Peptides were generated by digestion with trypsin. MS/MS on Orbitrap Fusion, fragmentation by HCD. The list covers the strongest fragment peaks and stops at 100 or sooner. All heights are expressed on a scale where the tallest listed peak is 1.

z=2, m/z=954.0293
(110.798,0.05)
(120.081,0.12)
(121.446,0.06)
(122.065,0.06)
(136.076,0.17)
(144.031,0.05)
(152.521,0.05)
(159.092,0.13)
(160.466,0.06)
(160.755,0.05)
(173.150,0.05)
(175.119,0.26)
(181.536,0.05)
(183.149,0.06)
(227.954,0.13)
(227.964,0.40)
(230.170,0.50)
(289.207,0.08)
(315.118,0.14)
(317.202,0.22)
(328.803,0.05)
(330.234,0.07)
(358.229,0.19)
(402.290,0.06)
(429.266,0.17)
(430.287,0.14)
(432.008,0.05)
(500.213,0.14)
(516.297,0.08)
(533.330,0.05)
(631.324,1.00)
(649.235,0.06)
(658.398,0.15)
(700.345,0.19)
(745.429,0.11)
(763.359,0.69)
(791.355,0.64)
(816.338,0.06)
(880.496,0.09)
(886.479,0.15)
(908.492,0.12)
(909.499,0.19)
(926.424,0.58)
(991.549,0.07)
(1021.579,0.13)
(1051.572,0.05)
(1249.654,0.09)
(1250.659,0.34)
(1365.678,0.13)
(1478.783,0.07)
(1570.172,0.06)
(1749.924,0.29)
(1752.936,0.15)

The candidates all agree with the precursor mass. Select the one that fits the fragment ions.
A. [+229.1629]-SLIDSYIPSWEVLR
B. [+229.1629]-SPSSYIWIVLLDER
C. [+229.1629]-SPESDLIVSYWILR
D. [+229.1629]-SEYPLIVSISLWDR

Option A, [+229.1629]-SLIDSYIPSWEVLR. For the b and y ions, the match counts are 9 for A, 3 for B, 2 for C and 2 for D.

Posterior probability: 99%
Ion assignments: 136.076 [immonium Y], 159.092 [immonium W], 175.119 [y1], 230.170 [tag ion], 289.207 [a1], 317.202 [b1], 402.290 [a2], 430.287 [b2], 658.398 [b4], 745.429 [b5], 880.496 [a6], 886.479 [y7], 908.492 [b6], 1021.579 [b7], 1249.654 [y10]